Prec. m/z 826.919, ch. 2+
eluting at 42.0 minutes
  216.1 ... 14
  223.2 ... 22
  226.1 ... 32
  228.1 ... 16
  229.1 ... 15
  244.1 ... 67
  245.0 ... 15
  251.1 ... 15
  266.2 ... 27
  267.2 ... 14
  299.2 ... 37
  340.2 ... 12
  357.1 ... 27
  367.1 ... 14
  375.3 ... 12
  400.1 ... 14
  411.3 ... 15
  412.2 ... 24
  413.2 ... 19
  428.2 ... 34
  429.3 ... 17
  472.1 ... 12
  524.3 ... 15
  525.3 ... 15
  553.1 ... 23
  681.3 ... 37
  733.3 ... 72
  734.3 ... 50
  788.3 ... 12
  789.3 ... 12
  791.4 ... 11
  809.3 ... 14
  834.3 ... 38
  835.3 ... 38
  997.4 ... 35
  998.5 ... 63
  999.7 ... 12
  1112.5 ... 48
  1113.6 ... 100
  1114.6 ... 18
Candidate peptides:
1) AINELDYTPNYLAR, probability 0.99
Explained intensity: 42%
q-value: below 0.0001
Protein: NTD biosynthesis operon regulator NtdR (ntdR, O07567)
Precursor neutral mass: 1651.823 Da
Ion assignments: 228.1: y2-H2O; 299.2: b3; 400.1: a4; 411.3: b4-NH3; 428.2: b4; 524.3: b5-NH3; 733.3: y6; 791.4: y13++ or a7; 834.3: y7; 997.4: y8; 1112.5: y9; 1113.6: b10-H2O; 1114.6: b10-H2O isotope

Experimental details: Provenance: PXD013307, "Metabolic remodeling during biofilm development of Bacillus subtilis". Taxon: Bacillus subtilis subsp. subtilis NCIB 3610 = ATCC 6051 = DSM 10. Sample conditions: strain: NCIB 3610; material: pellicle biofilm cells; time: 28 h. Protein cleavage by trypsin. The peptide ions were fragmented by HCD. Fragment m/z values are accurate only to about 0.5.